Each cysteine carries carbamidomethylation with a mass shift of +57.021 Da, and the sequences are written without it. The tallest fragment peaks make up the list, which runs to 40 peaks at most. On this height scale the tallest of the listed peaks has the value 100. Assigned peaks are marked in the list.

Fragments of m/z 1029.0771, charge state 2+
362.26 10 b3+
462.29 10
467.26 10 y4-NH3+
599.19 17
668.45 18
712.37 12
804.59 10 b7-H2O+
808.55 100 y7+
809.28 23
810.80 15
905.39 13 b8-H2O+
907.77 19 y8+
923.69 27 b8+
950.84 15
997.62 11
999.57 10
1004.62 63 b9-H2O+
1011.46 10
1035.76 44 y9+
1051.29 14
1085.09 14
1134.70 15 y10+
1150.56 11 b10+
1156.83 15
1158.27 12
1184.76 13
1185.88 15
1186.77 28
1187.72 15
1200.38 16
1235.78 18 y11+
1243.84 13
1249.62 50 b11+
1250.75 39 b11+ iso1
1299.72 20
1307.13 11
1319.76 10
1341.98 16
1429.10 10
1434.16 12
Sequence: YVVTEMVTVQVPVQLPVR
Assignment confidence: fairly high, 90%
PTMs: none | Chemical formula: C94H157N23O26S | Monoisotopic mass: 2056.1391 Da | Mass error: +0.3 ppm | Protein match: PRC-barrel domain-containing protein (H641_04809, U1GJB6) | Residues the ladder does not order: Y1-V3, T4-V7, P12-R18

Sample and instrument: Material from Cutibacterium granulosum DSM 20700 was analysed. Enzymatic digestion was performed using trypsin. Acquisition: CID on Orbitrap Fusion Lumos. Fragment tolerance: 0.5 m/z.